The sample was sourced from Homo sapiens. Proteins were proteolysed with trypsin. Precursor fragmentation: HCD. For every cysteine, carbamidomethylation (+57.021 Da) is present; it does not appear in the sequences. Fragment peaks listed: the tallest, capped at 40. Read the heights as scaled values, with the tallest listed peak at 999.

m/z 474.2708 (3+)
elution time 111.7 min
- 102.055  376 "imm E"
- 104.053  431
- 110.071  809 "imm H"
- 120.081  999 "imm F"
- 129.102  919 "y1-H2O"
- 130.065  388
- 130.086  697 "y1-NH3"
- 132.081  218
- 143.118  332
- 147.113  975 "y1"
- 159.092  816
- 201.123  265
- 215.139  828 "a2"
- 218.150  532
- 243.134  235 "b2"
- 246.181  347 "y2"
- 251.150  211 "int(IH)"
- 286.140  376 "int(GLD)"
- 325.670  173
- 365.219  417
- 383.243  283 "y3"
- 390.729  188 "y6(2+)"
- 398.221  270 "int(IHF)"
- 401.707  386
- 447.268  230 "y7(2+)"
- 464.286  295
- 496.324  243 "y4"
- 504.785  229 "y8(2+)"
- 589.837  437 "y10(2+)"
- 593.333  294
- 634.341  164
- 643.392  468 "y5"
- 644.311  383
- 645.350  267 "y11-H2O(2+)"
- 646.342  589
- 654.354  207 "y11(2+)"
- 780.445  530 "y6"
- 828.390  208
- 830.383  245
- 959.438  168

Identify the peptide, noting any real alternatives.
IEGLDIHFIHVK [99%]

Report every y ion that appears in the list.
y1, y2, y3, y4, y5, y6, y7, y8, y10 and y11.

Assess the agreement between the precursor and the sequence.
Calculation gives m/z 474.2698, hence an error of +2.2 ppm.

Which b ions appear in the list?
b2.

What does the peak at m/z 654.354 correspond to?
m/z 654.354 corresponds to y11(2+), i.e. the last 11 residues (EGLDIHFIHVK), charge 2+.